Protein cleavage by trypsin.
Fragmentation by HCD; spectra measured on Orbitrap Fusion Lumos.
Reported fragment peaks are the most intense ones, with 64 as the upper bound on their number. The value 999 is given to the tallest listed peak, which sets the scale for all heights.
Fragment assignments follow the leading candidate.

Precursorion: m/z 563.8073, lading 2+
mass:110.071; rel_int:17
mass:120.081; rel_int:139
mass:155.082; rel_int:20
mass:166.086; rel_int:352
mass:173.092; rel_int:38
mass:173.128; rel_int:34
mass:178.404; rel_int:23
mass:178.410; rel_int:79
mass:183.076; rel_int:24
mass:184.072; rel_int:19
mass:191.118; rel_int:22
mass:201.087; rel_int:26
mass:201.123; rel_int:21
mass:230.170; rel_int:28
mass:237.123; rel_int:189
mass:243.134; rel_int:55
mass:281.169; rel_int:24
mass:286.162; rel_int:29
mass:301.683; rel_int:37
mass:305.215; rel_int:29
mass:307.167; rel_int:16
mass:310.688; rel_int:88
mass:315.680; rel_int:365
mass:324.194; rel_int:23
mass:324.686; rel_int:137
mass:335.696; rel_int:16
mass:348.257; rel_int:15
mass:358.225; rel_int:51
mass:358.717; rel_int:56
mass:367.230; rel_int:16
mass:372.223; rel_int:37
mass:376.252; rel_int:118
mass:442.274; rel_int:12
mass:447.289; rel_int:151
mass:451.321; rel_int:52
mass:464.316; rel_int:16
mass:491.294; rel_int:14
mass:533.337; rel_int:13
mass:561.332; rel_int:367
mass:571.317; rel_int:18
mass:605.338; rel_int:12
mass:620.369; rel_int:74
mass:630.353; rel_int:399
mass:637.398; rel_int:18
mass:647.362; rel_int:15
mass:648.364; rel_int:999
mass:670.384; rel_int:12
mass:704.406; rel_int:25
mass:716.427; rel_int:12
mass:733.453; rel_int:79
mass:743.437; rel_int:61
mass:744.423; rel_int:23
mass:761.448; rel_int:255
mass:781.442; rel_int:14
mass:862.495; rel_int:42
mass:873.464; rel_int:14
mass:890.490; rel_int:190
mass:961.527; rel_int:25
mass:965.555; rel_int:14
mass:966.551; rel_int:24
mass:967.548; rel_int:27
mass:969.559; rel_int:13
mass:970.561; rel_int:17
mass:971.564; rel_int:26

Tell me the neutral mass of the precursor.
1125.600 Da = 2 × (m/z − 1.00728).

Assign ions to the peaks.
{"imm(F)": 120.08, "y1": 166.09, "int(EA-CO)": 173.09, "int(SL-CO)": 173.13, "int(EA-H2O)": 183.08, "int(EA)": 201.09, "int(SL)": 201.12, "y2": 237.12, "int(LE)": 243.13, "tag ion": 305.22, "a1": 348.26, "b1": 376.25, "b2": 447.29, "a3": 533.34, "b3": 561.33, "a4": 620.37, "b4-H2O": 630.35, "b4": 648.36, "a5": 733.45, "b5-H2O": 743.44, "b5-NH3": 744.42, "b5": 761.45, "a6": 862.50, "b6-NH3": 873.46, "b6": 890.49, "b7": 961.53}

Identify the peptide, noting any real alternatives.
(+304.21)-AANSLEAF (prob. 99%)